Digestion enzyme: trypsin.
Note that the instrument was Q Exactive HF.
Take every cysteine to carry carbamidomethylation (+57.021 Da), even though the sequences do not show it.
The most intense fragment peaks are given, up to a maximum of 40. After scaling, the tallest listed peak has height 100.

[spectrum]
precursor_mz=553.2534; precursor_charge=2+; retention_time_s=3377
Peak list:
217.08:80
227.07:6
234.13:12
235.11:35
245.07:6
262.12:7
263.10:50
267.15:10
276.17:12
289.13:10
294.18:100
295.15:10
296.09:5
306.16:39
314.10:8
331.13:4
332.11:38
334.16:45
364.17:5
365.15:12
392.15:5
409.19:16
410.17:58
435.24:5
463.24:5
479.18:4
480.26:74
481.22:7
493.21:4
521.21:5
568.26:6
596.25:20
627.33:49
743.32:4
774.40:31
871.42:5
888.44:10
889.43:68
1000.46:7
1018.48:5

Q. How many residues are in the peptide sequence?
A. A total of 8 residues.

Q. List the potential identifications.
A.
1. SEN[Deamidated]FFWFK	0.99

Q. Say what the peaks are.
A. 217.08 -> b_2, 227.07 -> EN[Deamidated]-H2O internal, 235.11 -> N[Deamidated]F-CO internal, 245.07 -> EN[Deamidated] internal, 263.10 -> N[Deamidated]F internal, 267.15 -> FF-CO internal, 276.17 -> y_2-H2O, 294.18 -> y_2, 295.15 -> FF internal, 306.16 -> FW-CO internal, 314.10 -> b_3-H2O, 332.11 -> b_3, 334.16 -> FW internal, 410.17 -> N[Deamidated]FF internal, 463.24 -> y_3-NH3, 480.26 -> y_3, 596.25 -> N[Deamidated]FFW internal, 627.33 -> y_4, 774.40 -> y_5, 889.43 -> y_6, 1000.46 -> y_7-H2O, 1018.48 -> y_7